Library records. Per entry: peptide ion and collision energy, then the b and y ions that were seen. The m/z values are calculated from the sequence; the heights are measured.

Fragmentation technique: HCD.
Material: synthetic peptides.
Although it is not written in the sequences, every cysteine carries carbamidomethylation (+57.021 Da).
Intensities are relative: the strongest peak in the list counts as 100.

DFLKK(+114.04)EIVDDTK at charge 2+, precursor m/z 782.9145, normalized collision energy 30
```text
147.1128, int 25 "y1"
248.1605, int 100 "y2"
263.1026, int 47 "b2"
363.1874, int 32 "y3"
376.1867, int 14 "b3"
478.2144, int 40 "y4"
504.2816, int 4 "b4"
577.2828, int 33 "y5"
595.3248, int 58 "y9++"
651.8668, int 51 "y10++"
690.3668, int 22 "y6"
709.8618, int 5 "b11++"
725.4010, int 43 "y11++"
746.4196, int 26 "b5"
819.4094, int 42 "y7"
875.4622, int 21 "b6"
988.5462, int 20 "b7"
1061.5474, int 72 "y8"
1087.6146, int 23 "b8"
1189.6423, int 31 "y9"
1202.6416, int 19 "b9"
1302.7263, int 6 "y10"
1317.6685, int 33 "b10"
1418.7162, int 5 "b11"
```

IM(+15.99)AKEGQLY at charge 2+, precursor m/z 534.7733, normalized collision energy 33
```text
182.0812, int 100 "y1"
261.1267, int 22 "b2"
295.1652, int 25 "y2"
332.1638, int 18 "b3"
387.6944, int 7 "b7++"
444.2364, int 4 "b8++"
460.2588, int 4 "b4"
589.3014, int 6 "b5"
737.3828, int 13 "y6"
774.3815, int 53 "b7"
808.4199, int 61 "y7"
887.4655, int 10 "b8"
955.4553, int 26 "y8"
```

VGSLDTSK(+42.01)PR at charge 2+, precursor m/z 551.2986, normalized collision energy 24
```text
157.0972, int 13 "b2"
244.1292, int 24 "b3"
272.1717, int 27 "y2"
357.2133, int 6 "b4"
429.7376, int 5 "y7++"
442.2773, int 12 "y3"
464.2427, int 20 "b9++"
472.2402, int 13 "b5"
473.2536, int 12 "y8++"
501.7644, int 7 "y9++"
529.3093, int 34 "y4"
573.2878, int 5 "b6"
630.3569, int 48 "y5"
745.3839, int 100 "y6"
830.4254, int 5 "b8"
858.4680, int 23 "y7"
927.4782, int 1 "b9"
945.5000, int 19 "y8"
1002.5214, int 28 "y9"
```

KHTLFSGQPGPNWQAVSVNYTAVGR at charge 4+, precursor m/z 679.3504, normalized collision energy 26
```text
175.1190, int 11 "y1"
184.1080, int 4 "b3++"
232.1404, int 18 "y2"
252.1505, int 2 "y5++"
266.1612, int 2 "b2"
331.2088, int 29 "y3"
402.2459, int 67 "y4"
450.2403, int 33 "b8++"
503.2936, int 89 "y5"
526.9319, int 7 "b14+++"
527.2775, int 16 "b10++"
550.6110, int 9 "b15+++"
627.3613, int 9 "b5"
632.8253, int 31 "b12++"
666.3569, int 53 "y6"
714.3933, int 7 "b6"
725.8649, int 18 "b13++"
771.4148, int 16 "b7"
780.3999, int 100 "y7"
789.8942, int 29 "b14++"
825.4128, int 53 "b15++"
831.4233, int 7 "y15++"
874.9470, int 20 "b16++"
879.4683, int 20 "y8"
899.4734, int 56 "b8"
908.4604, int 11 "y17++"
918.4630, int 13 "b17++"
966.5003, int 60 "y9"
1025.0187, int 13 "b19++"
1065.5687, int 11 "y10"
1136.6058, int 16 "y11"
```

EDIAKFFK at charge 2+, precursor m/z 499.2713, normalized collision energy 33
```text
147.1128, int 62 "y1"
245.0768, int 38 "b2"
294.1812, int 30 "y2"
320.6945, int 5 "y5++"
358.1609, int 9 "b3"
377.2365, int 26 "y6++"
434.7500, int 14 "y7++"
441.2496, int 47 "y3"
569.3446, int 37 "y4"
640.3817, int 100 "y5"
704.3614, int 10 "b6"
753.4658, int 32 "y6"
851.4298, int 7 "b7"
868.4927, int 18 "y7"
```

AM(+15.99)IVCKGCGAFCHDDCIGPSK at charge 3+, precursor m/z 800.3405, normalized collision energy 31
```text
147.1128, int 19 "y1"
219.0798, int 100 "b2"
234.1448, int 20 "y2"
331.1976, int 37 "y3"
332.1638, int 54 "b3"
388.2191, int 77 "y4"
431.2323, int 10 "b4"
468.7086, int 8 "b8++"
501.3031, int 10 "y5"
514.7269, int 14 "y9++"
591.2629, int 16 "b5"
594.7422, int 11 "y10++"
661.3338, int 24 "y6"
668.2764, int 9 "y11++"
703.7950, int 11 "y12++"
719.3579, int 10 "b6"
732.3057, int 4 "y13++"
776.3607, int 23 "y7"
776.3793, int 13 "b7"
812.3304, int 8 "b14++"
840.8318, int 41 "y15++"
869.8439, int 9 "b15++"
891.3876, int 29 "y8"
904.8793, int 28 "y16++"
936.4100, int 24 "b8"
949.8592, int 6 "b16++"
984.8946, int 51 "y17++"
993.4315, int 13 "b9"
1028.4465, int 26 "y9"
1034.4288, int 38 "y18++"
1034.9120, int 36 "b18++"
1064.4686, int 5 "b10"
1090.9708, int 18 "y19++"
1188.4772, int 17 "y10"
1335.5457, int 11 "y11"
1463.6042, int 6 "y13"
1623.6534, int 3 "b14"
1680.6564, int 9 "y15"
```

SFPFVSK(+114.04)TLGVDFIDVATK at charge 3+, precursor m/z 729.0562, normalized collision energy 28
```text
147.1128, int 7 "y1"
235.1077, int 32 "b2"
248.1605, int 7 "y2"
319.1976, int 12 "y3"
332.1605, int 4 "b3"
397.2263, int 2 "y7++"
418.2660, int 11 "y4"
454.7398, int 2 "y8++"
479.2289, int 3 "b4"
504.2740, int 4 "y9++"
532.7848, int 3 "y10++"
533.2930, int 21 "y5"
561.3031, int 2 "b9++"
578.2973, int 4 "b5"
589.3268, int 4 "y11++"
589.8138, int 2 "b10++"
639.3481, int 5 "b11++"
639.8506, int 5 "y12++"
646.3770, int 24 "y6"
760.9196, int 6 "y13++"
793.4454, int 26 "y7"
804.4356, int 18 "y14++"
853.9698, int 21 "y15++"
908.4724, int 72 "y8"
927.5040, int 14 "y16++"
976.0304, int 100 "y17++"
1007.5408, int 14 "y9"
1064.5623, int 59 "y10"
1177.6464, int 9 "y11"
1178.6205, int 6 "b10"
1278.6940, int 10 "y12"
1607.8639, int 3 "y14"
```

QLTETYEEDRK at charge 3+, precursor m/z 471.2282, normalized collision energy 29
```text
147.1128, int 16 "y1"
152.1106, int 12 "y2++"
242.1499, int 8 "b2"
274.1454, int 6 "y4++"
303.2139, int 21 "y2"
338.6667, int 7 "y5++"
418.2408, int 24 "y3"
420.1983, int 27 "y6++"
470.7222, int 65 "y7++"
535.2435, int 23 "y8++"
547.2834, int 66 "y4"
585.7673, int 58 "y9++"
642.3093, int 3 "y10++"
676.3260, int 100 "y5"
839.3893, int 35 "y6"
940.4371, int 29 "y7"
```

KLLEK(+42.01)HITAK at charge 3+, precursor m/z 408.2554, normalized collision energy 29
```text
147.1128, int 70 "y1"
218.1499, int 44 "y2"
242.1863, int 9 "b2"
285.1739, int 14 "y5++"
319.1976, int 63 "y3"
370.2267, int 35 "y6++"
396.2423, int 32 "b6++"
432.2816, int 47 "y4"
434.7480, int 26 "y7++"
452.7844, int 9 "b7++"
484.3130, int 11 "b4"
491.2900, int 100 "y8++"
503.3082, int 12 "b8++"
538.8268, int 14 "b9++"
547.8320, int 68 "y9++"
569.3406, int 40 "y5"
654.4185, int 11 "b5"
739.4461, int 35 "y6"
791.4774, int 25 "b6"
868.4887, int 56 "y7"
981.5728, int 14 "y8"
```

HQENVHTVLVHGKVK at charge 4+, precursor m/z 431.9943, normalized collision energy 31
```text
147.1128, int 41 "y1"
246.1812, int 32 "y2"
266.1248, int 40 "b2"
284.6819, int 53 "y5++"
334.2161, int 7 "y6++"
373.1725, int 46 "b6++"
373.2328, int 14 "y10+++"
374.2762, int 9 "y3"
390.7581, int 12 "y7++"
395.1674, int 14 "b3"
423.6963, int 98 "b7++"
431.2976, int 100 "y4"
440.2924, int 6 "y8++"
444.2700, int 3 "y12+++"
473.2305, int 93 "b8++"
487.2842, int 4 "y13+++"
490.8162, int 33 "y9++"
493.9320, int 24 "b13+++"
509.2103, int 62 "b4"
526.9548, int 16 "b14+++"
529.7725, int 98 "b9++"
559.3456, int 21 "y10++"
568.3566, int 61 "y5"
579.3067, int 16 "b10++"
608.2787, int 81 "b5"
667.4250, int 21 "y6"
676.3469, int 4 "b12++"
745.3376, int 5 "b6"
780.5090, int 27 "y7"
879.5775, int 8 "y8"
980.6251, int 4 "y9"
1157.6062, int 3 "b10"
```

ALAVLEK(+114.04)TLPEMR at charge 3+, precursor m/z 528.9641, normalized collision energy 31
```text
175.1190, int 21 "y1"
185.1284, int 29 "b2"
256.1656, int 18 "b3"
266.6310, int 18 "y4++"
306.1594, int 12 "y2"
323.1731, int 3 "y5++"
355.2340, int 6 "b4"
435.2020, int 5 "y3"
468.3181, int 2 "b5"
494.7658, int 9 "y7++"
532.2548, int 100 "y4"
615.8292, int 21 "y9++"
645.3389, int 14 "y5"
665.3634, int 4 "y10++"
700.8820, int 8 "y11++"
746.3865, int 24 "y6"
940.5462, int 4 "b8"
988.5244, int 11 "y7"
1117.5670, int 9 "y8"
1230.6511, int 3 "y9"
```